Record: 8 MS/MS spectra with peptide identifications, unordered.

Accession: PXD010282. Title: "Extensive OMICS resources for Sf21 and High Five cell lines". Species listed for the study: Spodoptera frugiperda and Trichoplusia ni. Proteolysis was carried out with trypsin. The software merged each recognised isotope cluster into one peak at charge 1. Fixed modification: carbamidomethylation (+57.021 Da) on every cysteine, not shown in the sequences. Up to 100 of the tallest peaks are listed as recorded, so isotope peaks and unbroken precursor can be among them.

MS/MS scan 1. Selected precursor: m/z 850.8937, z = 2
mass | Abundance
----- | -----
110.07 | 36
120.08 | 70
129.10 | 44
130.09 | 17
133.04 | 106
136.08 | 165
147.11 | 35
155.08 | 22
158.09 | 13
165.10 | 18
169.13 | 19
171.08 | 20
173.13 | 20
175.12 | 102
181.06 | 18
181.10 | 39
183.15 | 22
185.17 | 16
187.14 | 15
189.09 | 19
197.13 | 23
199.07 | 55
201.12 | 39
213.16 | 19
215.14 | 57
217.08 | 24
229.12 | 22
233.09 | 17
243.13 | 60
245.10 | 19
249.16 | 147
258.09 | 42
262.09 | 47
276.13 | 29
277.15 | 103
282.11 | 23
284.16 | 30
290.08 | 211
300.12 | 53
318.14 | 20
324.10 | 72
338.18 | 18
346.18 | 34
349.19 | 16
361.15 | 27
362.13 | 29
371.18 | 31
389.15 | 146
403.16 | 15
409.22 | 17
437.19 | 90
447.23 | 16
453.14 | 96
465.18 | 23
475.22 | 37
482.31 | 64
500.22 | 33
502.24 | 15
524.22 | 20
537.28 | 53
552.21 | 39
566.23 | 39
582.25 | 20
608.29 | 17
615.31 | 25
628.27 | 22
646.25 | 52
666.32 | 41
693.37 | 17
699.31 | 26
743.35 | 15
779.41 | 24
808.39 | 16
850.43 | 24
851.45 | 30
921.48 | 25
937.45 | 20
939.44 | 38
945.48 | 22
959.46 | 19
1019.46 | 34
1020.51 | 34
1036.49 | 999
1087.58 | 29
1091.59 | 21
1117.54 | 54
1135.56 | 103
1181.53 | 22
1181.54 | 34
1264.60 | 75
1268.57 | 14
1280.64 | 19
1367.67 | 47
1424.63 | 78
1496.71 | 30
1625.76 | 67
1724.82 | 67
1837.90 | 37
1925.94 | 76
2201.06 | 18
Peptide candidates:
1. IYCEVPCIEQAYR, 99%
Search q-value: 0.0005
Precursor neutral mass: 1699.773 Da
Order not shown by the fragments: I1-Y2
Fragment annotation: 175.12 y1 +R, 338.18 y2 +Y, 409.22 y3 +A, 537.28 y4 +Q, 666.32 y5 +E, 779.41 y6 +I, 939.44 y7 +C, 1036.49 y8 +P, 1135.56 y9 +V, 1264.60 y10 +E, 1424.63 y11 +C, 277.15 b2 +IY, 437.19 b3 +C, 566.23 b4 +E, 158.09 y1-17, 1019.46 y8-17, 1117.54 y9-18, 249.16 a2, 169.13 internal-VP-28, 197.13 internal-VP, 201.12 internal-EV-28, 215.14 internal-IE-28, 229.12 internal-EV, 243.13 internal-IE, 258.09 internal-PC, 262.09 internal-CE-28, 290.08 internal-CE, 324.10 internal-YC, 371.18 internal-PCI, 389.15 internal-CEV, 403.16 internal-CIE, 453.14 internal-YCE, 500.22 internal-PCIE, 552.21 internal-YCEV, 628.27 internal-PCIEQ, 699.31 internal-PCIEQA, 133.04 immonium C(cam), 136.08 immonium Y

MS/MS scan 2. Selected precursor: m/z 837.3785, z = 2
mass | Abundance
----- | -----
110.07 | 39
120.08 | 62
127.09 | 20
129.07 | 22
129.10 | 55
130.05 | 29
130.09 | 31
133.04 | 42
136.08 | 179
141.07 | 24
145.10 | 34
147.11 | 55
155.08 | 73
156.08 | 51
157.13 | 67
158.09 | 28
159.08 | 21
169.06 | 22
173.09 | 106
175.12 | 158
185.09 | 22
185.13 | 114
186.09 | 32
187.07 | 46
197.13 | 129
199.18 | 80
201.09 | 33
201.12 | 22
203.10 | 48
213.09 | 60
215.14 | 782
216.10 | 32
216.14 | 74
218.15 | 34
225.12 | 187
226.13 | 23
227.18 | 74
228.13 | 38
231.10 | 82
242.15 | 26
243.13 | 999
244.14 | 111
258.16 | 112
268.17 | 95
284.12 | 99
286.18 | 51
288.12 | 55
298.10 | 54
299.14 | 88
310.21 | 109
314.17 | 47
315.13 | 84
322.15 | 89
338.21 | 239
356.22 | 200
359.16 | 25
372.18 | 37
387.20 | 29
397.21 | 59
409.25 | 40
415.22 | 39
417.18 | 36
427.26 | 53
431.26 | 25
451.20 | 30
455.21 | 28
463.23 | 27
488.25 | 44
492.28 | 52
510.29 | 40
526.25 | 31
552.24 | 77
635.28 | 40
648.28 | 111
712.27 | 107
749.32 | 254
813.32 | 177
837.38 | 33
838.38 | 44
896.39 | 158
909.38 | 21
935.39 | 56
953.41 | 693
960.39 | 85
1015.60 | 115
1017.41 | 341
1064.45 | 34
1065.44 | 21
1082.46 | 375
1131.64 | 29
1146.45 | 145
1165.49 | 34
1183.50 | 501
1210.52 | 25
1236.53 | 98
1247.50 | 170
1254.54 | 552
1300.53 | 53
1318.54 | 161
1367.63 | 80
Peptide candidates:
1. ELIATEGFTCTEM[Oxidation]R, 99%
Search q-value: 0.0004
Precursor neutral mass: 1672.742 Da
Order not shown by the fragments: E1-L2
Fragment annotation: 175.12 y1 +R, 322.15 y2 +M[Oxidation], 451.20 y3 +E, 552.24 y4 +T, 712.27 y5 +C, 813.32 y6 +T, 960.39 y7 +F, 1017.41 y8 +G, 1146.45 y9 +E, 1247.50 y10 +T, 1318.54 y11 +A, 243.13 b2 +EL, 356.22 b3 +I, 427.26 b4 +A, 158.09 y1-17, 258.16 y2-64, 387.20 y3-64, 648.28 y5-64, 749.32 y6-64, 896.39 y7-64, 953.41 y8-64, 1082.46 y9-64, 1183.50 y10-64, 1254.54 y11-64, 1300.53 y11-18, 1367.63 y12-64, 225.12 b2-18, 338.21 b3-18, 409.25 b4-18, 510.29 b5-18, 215.14 a2, 837.38 prec^2+, 145.10 internal-AT-28, 155.08 internal-AT-18, 157.13 internal-IA-28, 159.08 internal-EG-28, 169.06 internal-EG-18, 173.09 internal-AT, 185.13 internal-IA, 187.07 internal-EG, 199.18 internal-LI-28, 203.10 internal-TE-28, 213.09 internal-TE-18, 227.18 internal-LI, 231.10 internal-TE, 268.17 internal-IAT-18, 286.18 internal-IAT, 288.12 internal-TEG, 359.16 internal-ATEG, 120.08 immonium F, 133.04 immonium C(cam), 216.14 a2 iso1, 226.13 b2-18 iso1, 244.14 b2 iso1

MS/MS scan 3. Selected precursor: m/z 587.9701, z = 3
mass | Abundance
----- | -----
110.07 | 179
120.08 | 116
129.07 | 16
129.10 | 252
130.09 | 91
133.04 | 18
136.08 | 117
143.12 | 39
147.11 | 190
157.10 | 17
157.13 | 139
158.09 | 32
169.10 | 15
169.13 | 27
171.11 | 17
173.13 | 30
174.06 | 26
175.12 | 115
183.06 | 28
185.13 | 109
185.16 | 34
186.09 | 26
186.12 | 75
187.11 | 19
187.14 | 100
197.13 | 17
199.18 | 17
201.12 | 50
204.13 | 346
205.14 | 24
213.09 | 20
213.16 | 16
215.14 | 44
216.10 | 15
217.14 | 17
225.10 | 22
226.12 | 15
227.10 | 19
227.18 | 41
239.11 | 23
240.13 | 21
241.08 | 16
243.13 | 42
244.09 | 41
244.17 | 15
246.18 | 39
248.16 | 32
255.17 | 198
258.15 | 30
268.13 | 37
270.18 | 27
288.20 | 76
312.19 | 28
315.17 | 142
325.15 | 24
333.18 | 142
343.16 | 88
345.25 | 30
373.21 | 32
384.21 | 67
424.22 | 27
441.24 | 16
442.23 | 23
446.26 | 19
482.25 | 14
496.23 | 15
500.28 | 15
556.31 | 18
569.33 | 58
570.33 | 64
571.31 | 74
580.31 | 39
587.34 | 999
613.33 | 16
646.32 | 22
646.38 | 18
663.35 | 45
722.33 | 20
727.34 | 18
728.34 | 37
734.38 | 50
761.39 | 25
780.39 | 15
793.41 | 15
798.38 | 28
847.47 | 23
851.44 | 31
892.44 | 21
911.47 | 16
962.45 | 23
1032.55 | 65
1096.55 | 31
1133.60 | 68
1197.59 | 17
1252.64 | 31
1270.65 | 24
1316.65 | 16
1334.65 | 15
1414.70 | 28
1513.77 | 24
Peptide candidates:
1. IAVGSHTGQLAM[Oxidation]YELR, 99%
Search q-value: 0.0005
Precursor neutral mass: 1760.888 Da
Order not shown by the fragments: I1-A2, V3-S5, G8-Q9, Y13-E14
Fragment annotation: 175.12 y1 +R, 288.20 y2 +L, 580.31 y4 +YE, 727.34 y5 +M[Oxidation], 798.38 y6 +A, 911.47 y7 +L, 1096.55 y9 +GQ, 1197.59 y10 +T, 1334.65 y11 +H, 185.13 b2 +IA, 851.44 b9, 158.09 y1-17, 663.35 y5-64, 734.38 y6-64, 847.47 y7-64, 1032.55 y9-64, 1133.60 y10-64, 1270.65 y11-64, 1316.65 y11-18, 1414.70 y13-64, 1513.77 y14-64, 780.39 y14-18^2+, 157.13 a2, 315.17 internal-AVGS, 110.07 immonium H, 136.08 immonium Y

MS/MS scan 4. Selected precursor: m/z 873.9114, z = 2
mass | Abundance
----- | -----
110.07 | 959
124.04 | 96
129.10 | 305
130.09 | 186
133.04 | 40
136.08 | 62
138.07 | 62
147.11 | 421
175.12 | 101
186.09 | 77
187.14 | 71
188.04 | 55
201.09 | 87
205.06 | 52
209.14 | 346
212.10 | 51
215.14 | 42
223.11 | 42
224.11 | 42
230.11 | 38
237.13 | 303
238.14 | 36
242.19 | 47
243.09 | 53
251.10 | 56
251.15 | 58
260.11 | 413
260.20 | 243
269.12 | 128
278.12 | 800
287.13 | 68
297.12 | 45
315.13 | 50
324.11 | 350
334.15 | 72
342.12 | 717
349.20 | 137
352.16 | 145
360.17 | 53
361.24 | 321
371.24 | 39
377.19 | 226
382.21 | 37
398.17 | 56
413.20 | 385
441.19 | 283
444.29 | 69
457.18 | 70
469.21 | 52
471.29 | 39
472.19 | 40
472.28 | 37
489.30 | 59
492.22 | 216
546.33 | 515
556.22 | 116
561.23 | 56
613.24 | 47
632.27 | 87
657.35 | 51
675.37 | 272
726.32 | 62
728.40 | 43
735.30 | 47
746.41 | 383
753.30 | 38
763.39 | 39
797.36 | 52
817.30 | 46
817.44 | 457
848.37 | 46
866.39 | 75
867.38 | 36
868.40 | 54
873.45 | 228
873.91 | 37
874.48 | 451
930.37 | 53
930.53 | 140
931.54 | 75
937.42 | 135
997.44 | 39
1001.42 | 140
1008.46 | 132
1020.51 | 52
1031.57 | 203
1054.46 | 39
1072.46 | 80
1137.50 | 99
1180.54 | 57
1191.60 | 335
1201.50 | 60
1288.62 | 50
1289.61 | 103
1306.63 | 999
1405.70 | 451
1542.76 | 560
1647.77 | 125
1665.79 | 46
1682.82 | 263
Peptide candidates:
1. GM[Oxidation]HVDCTLAAEGQTLK, 99%
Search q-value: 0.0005
Precursor neutral mass: 1745.808 Da
Order not shown by the fragments: G1-M2
Fragment annotation: 147.11 y1 +K, 260.20 y2 +L, 361.24 y3 +T, 489.30 y4 +Q, 546.33 y5 +G, 675.37 y6 +E, 746.41 y7 +A, 817.44 y8 +A, 930.53 y9 +L, 1031.57 y10 +T, 1191.60 y11 +C, 1306.63 y12 +D, 1405.70 y13 +V, 1542.76 y14 +H, 205.06 b2 +GM[Oxidation], 342.12 b3 +H, 441.19 b4 +V, 556.22 b5 +D, 817.30 b7 +CT, 1001.42 b9 +LA, 1072.46 b10 +A, 1201.50 b11 +E, 129.10 y1-18, 130.09 y1-17, 242.19 y2-18, 471.29 y4-18, 472.28 y4-17, 657.35 y6-18, 728.40 y7-18, 1288.62 y12-18, 1289.61 y12-17, 278.12 b3-64, 324.11 b3-18, 377.19 b4-64, 492.22 b5-64, 753.30 b7-64, 866.39 b8-64, 937.42 b9-64, 1008.46 b10-64, 1137.50 b11-64, 413.20 a4, 873.91 prec^2+, 186.09 internal-GQ, 187.14 internal-TL-28, 201.09 internal-AE, 209.14 internal-HV-28, 212.10 internal-QT-18, 215.14 internal-TL, 230.11 internal-QT, 237.13 internal-HV, 269.12 internal-GQT-18, 287.13 internal-GQT, 297.12 internal-EGQ-18, 315.13 internal-EGQ, 352.16 internal-HVD, 110.07 immonium H, 133.04 immonium C(cam), 238.14 internal-HV iso1

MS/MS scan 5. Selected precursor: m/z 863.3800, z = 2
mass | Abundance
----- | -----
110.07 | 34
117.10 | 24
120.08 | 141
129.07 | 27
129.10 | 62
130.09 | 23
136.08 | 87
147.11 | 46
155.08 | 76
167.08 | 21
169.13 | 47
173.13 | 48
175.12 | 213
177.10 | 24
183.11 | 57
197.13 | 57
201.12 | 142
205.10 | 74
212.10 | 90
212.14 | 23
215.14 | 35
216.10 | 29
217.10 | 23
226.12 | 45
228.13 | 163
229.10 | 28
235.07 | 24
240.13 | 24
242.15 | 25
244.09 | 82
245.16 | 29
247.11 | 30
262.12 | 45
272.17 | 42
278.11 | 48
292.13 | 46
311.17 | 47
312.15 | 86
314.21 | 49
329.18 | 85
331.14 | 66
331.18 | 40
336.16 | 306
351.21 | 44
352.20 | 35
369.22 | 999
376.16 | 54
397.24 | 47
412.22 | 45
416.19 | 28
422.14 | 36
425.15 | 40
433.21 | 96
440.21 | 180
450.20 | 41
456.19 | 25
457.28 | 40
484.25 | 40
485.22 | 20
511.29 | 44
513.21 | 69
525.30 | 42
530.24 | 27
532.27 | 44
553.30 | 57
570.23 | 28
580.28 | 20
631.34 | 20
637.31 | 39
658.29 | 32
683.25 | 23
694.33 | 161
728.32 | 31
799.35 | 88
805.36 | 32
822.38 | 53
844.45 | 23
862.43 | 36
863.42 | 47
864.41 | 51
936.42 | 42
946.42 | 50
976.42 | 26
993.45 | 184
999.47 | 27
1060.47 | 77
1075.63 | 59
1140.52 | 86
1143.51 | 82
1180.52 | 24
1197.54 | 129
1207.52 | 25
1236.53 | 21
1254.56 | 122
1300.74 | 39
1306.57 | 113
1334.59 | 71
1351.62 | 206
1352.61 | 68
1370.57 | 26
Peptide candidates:
1. GAVQYM[Oxidation]NFAEDDPPR, 99%
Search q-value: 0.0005
Precursor neutral mass: 1724.745 Da
Order not shown by the fragments: G1-A2, E10-D11
Fragment annotation: 175.12 y1 +R, 272.17 y2 +P, 369.22 y3 +P, 484.25 y4 +D, 728.32 y6 +ED, 799.35 y7 +A, 946.42 y8 +F, 1060.47 y9 +N, 1207.52 y10 +M[Oxidation], 1370.57 y11 +Y, 129.07 b2 +GA, 228.13 b3 +V, 351.21 y3-18, 352.20 y3-17, 1143.51 y10-64, 1306.57 y11-64, 425.15 internal-YM[Oxidation]N, 120.08 immonium F, 136.08 immonium Y

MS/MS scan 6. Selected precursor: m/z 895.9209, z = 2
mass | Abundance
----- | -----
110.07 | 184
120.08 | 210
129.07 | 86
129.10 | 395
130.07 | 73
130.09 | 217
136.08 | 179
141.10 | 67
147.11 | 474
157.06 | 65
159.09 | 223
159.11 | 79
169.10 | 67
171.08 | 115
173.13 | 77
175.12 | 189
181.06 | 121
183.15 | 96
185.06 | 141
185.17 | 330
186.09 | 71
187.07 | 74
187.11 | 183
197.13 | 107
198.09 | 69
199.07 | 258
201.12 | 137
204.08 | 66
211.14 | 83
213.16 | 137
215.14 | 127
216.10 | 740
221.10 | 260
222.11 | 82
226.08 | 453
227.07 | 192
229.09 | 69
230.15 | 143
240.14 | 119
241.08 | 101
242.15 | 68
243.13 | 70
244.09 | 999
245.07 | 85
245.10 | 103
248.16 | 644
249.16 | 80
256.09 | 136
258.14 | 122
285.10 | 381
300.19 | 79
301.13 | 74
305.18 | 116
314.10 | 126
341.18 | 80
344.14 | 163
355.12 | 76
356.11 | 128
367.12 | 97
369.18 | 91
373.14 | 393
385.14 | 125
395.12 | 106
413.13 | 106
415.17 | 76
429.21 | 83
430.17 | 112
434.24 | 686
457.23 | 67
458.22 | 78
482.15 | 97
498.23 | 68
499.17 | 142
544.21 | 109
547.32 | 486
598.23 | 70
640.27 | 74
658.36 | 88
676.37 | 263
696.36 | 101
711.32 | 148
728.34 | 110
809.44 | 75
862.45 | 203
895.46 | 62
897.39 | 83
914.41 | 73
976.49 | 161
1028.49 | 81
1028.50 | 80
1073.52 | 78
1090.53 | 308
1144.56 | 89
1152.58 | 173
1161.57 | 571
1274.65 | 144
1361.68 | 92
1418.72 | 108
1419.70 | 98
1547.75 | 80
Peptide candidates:
1. NEEGSLANNWELWTK, 99%
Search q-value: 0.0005
Precursor neutral mass: 1789.827 Da
Order not shown by the fragments: N1-E2
Fragment annotation: 147.11 y1 +K, 248.16 y2 +T, 434.24 y3 +W, 547.32 y4 +L, 676.37 y5 +E, 862.45 y6 +W, 976.49 y7 +N, 1090.53 y8 +N, 1161.57 y9 +A, 1274.65 y10 +L, 1361.68 y11 +S, 1418.72 y12 +G, 1547.75 y13 +E, 244.09 b2 +NE, 373.14 b3 +E, 129.10 y1-18, 130.09 y1-17, 230.15 y2-18, 658.36 y5-18, 226.08 b2-18, 227.07 b2-17, 355.12 b3-18, 356.11 b3-17, 413.13 b4-17, 216.10 a2, 173.13 internal-SL-28, 186.09 internal-AN, 187.07 internal-EG, 201.12 internal-SL, 215.14 internal-EL-28, 229.09 internal-NN, 240.14 internal-GSL-18, 243.13 internal-EL, 258.14 internal-GSL, 301.13 internal-NW, 415.17 internal-NNW, 429.21 internal-WEL, 544.21 internal-NNWE, 159.09 immonium W, 245.10 b2 iso1, 249.16 y2 iso1

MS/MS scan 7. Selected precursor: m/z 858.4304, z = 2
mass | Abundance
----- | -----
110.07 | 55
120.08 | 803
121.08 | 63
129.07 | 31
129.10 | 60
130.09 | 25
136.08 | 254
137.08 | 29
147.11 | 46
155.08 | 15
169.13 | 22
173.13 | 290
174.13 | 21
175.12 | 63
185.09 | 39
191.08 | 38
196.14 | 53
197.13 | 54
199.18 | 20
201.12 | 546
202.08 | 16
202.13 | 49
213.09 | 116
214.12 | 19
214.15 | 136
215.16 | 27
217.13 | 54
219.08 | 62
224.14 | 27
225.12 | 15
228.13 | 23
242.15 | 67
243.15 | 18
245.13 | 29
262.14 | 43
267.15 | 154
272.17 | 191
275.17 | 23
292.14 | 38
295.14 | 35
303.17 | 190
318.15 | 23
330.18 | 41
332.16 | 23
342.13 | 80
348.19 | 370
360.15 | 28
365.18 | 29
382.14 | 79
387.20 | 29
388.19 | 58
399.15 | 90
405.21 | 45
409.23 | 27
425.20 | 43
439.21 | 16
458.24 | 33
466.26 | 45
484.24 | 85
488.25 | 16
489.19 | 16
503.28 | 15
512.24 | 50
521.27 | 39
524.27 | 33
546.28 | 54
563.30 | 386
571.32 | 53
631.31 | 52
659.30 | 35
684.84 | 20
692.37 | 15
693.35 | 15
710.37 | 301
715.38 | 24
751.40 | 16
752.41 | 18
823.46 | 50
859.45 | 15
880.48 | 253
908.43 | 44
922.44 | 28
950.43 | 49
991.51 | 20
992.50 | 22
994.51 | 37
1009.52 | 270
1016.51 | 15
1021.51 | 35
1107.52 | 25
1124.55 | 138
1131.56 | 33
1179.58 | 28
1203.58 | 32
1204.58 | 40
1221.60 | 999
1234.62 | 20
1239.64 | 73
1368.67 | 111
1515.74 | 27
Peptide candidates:
1. SLFFPDEGIFPGHPR, 99%
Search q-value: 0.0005
Precursor neutral mass: 1714.846 Da
Order not shown by the fragments: S1-L2
Fragment annotation: 175.12 y1 +R, 272.17 y2 +P, 409.23 y3 +H, 466.26 y4 +G, 563.30 y5 +P, 710.37 y6 +F, 823.46 y7 +I, 880.48 y8 +G, 1009.52 y9 +E, 1124.55 y10 +D, 1221.60 y11 +P, 1368.67 y12 +F, 684.84 y12^2+, 1515.74 y13 +F, 201.12 b2 +SL, 348.19 b3 +F, 546.28 y5-17, 693.35 y6-17, 991.51 y9-18, 992.50 y9-17, 1107.52 y10-17, 1203.58 y11-18, 1204.58 y11-17, 330.18 b3-18, 173.13 a2, 155.08 internal-PG, 185.09 internal-PD-28, 213.09 internal-PD, 217.13 internal-FP-28, 245.13 internal-FP, 267.15 internal-FF-28, 292.14 internal-PGH, 295.14 internal-FF, 342.13 internal-PDE, 360.15 internal-FPD, 399.15 internal-PDEG, 439.21 internal-FPGH, 512.24 internal-PDEGI, 659.30 internal-PDEGIF, 110.07 immonium H, 120.08 immonium F, 121.08 immonium F iso1, 174.13 a2 iso1, 202.13 b2 iso1

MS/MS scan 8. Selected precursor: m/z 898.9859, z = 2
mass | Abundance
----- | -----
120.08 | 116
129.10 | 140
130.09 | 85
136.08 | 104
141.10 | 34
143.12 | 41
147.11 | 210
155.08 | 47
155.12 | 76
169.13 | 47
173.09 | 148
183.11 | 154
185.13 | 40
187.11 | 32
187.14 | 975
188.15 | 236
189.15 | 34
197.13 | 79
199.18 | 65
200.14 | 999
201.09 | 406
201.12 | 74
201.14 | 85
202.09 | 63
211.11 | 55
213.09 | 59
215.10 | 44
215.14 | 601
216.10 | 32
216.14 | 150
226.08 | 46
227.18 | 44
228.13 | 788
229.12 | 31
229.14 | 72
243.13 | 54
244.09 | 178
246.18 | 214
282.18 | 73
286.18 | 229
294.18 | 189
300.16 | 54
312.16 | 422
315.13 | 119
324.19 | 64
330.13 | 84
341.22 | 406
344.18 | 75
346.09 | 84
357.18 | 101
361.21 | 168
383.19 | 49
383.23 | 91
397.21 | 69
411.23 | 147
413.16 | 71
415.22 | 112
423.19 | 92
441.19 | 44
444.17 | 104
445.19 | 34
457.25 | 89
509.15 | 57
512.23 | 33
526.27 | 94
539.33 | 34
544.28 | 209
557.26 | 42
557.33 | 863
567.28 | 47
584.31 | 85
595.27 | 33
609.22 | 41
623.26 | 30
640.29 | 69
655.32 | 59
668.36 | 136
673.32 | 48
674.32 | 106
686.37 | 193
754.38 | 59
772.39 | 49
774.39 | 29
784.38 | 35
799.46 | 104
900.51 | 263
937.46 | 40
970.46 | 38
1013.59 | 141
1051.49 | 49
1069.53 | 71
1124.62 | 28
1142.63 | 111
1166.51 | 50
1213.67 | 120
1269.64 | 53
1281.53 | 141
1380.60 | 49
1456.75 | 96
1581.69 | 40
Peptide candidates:
1. NLINEAEITIEPVDVK, 99%
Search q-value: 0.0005
Precursor neutral mass: 1795.957 Da
Order not shown by the fragments: N1-L2, N4-E5, I8-T9, P12-V13
Fragment annotation: 147.11 y1 +K, 246.18 y2 +V, 361.21 y3 +D, 557.33 y5 +PV, 686.37 y6 +E, 799.46 y7 +I, 1013.59 y9 +IT, 1142.63 y10 +E, 1213.67 y11 +A, 1456.75 y13 +NE, 228.13 b2 +NL, 341.22 b3 +I, 584.31 b5 +NE, 784.38 b7 +AE, 129.10 y1-18, 130.09 y1-17, 344.18 y3-17, 668.36 y6-18, 1124.62 y10-18, 211.11 b2-17, 324.19 b3-17, 200.14 a2, 312.16 internal-PVD, 315.13 internal-NEA, 330.13 internal-EAE, 357.18 internal-INE, 411.23 internal-PVDV, 415.22 internal-AEIT, 444.17 internal-NEAE, 201.14 a2 iso1, 229.14 b2 iso1